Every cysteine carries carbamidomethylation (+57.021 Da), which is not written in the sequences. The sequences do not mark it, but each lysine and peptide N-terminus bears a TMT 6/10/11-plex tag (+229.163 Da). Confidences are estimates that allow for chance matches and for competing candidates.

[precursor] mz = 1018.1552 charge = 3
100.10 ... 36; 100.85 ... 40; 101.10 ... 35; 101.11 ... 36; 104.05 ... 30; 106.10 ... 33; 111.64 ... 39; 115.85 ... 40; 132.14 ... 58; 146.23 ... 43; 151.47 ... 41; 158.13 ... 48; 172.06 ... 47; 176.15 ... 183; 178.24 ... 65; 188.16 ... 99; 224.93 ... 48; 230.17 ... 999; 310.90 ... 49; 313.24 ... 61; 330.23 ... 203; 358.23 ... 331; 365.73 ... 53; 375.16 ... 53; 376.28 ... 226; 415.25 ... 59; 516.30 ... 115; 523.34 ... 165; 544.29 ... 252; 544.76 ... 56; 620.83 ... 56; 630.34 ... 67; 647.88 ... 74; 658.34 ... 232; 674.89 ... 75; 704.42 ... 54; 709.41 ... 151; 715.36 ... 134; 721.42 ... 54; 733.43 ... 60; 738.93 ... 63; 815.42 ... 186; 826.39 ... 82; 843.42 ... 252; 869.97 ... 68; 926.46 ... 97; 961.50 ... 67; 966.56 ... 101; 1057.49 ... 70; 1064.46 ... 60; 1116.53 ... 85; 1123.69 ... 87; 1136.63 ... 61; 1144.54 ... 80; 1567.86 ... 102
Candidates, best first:
- QGENGQM[Oxidation]M[Oxidation]SCTCLGNGKGEFK	near certain
Mods: oxidation on M7 and oxidation on M8
Error: -1.7 ppm
Matched intensity: 63%
Bond coverage: 13 of 20
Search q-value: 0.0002
Protein's organism: Homo sapiens
Order taken from the database: M7-T11, G14-N15, G16-K17, G18-E19
Peak labels:
* 376.28 = y1+
* 523.34 = y2+
* 709.41 = y4+
* 1123.69 = y6+
* 647.88 = y8++
* 704.42 = y9++
* 1567.86 = y10+
* 358.23 = b1+
* 415.25 = b2+
* 544.29 = b3+
* 658.34 = b4+
* 715.36 = b5+
* 843.42 = b6+
* 826.39 = b6-NH3+
* 330.23 = a1+
* 516.30 = a3+
* 630.34 = a4+
* 815.42 = a6+
* 230.17 = cleaved tag

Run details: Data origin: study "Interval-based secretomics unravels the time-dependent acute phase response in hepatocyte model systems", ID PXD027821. The sample analysed here came from Homo sapiens. Recorded for this sample: material: secretome (cell culture supernatant). The digesting enzyme was trypsin. Instrument for these spectra: Q Exactive.